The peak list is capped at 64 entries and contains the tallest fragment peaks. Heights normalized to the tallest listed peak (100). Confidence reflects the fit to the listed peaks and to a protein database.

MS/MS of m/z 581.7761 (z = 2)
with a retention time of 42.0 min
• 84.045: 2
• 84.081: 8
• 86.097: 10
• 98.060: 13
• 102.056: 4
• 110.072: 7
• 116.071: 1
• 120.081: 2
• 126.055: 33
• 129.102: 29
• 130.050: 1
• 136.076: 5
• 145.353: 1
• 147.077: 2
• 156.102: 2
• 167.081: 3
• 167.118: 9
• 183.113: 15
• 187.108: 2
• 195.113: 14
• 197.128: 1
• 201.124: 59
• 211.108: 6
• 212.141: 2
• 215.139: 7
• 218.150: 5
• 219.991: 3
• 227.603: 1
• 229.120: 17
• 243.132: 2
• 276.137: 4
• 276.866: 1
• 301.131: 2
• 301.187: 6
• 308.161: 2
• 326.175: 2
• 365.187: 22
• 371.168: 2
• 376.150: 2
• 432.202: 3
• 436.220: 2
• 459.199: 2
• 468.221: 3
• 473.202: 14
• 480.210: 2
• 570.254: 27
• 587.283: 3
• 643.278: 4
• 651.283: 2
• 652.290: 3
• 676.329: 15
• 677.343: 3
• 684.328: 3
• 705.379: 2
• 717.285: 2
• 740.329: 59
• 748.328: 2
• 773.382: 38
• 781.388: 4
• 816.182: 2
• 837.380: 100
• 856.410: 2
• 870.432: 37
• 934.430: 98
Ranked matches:
1. EVPPPYDM[Oxidation]KA | 99%
Mods: oxidation on M8; Elemental formula: C52H79N11O17S; Precursor error: +0.0 ppm; Cleavages seen: 7 of 9; Neutral mass: 1161.538 Da
Marked peaks:
84.045  imm E-H2O
84.081  imm K-NH3
102.056  a1
136.076  imm Y
167.118  internal-PP-CO
195.113  internal-PP
197.128  internal-VP
201.124  a2
211.108  b2-H2O
218.150  y2
229.120  b2
276.137  internal-M[Oxidation]K
301.187  y3-CH4SO
308.161  b3-H2O
326.175  b3
365.187  y3
376.150  internal-PYD
459.199  y8-NH3^2
473.202  internal-PPYD
480.210  y4
570.254  internal-PPPYD
643.278  y5
651.283  internal-PYDM[Oxidation]K
676.329  y6-CH4SO
740.329  y6
773.382  y7-CH4SO
837.380  y7
870.432  y8-CH4SO
934.430  y8

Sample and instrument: organism=Homo sapiens. Recorded for this sample: extract: MHC class I immunoprecipitated peptides. Digestion protocol: none (no protease). Measured on orbitrap.